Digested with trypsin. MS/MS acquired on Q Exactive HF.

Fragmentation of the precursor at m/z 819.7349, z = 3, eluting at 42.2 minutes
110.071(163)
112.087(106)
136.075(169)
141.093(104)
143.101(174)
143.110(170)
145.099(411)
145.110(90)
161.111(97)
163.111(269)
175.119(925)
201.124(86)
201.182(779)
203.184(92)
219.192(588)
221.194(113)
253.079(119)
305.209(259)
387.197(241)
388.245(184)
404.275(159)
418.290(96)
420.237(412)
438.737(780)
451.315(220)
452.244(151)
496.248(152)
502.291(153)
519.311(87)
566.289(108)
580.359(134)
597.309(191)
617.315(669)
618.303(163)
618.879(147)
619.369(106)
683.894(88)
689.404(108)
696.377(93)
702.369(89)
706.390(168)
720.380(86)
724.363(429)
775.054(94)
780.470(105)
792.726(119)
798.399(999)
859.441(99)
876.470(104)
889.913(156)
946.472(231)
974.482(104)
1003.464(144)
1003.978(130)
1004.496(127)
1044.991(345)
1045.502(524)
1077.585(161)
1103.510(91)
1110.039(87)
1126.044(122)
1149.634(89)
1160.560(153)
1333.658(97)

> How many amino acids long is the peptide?
18 amino acid residues.

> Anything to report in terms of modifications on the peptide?
Yes, report an iTRAQ 8-plex tag on the N-terminus and oxidation on M1.

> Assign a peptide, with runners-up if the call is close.
(itraq8)-M(ox)NLSEDVDLEDYVARPDR
Match confidence: 99%

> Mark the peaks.
- 798.399: parent-CH4SO+++
- 175.119: y1
- 438.737: y7++
- 617.315: y10++
- 724.363: y12++
- 387.197: y3
- 946.472: b6-CH4SO
- 597.309: y5-NH3
- 136.075: immonium Y
- 889.913: y15++
- 502.291: b2-CH4SO
- 496.248: y8++
- 452.244: b1
- 1003.464: y17++
- 566.289: b2
- 112.087: immonium R-NH3
- 974.482: y8-NH3
- 876.470: y7
- 859.441: y7-NH3
- 696.377: y6-NH3
- 1103.510: y9-NH3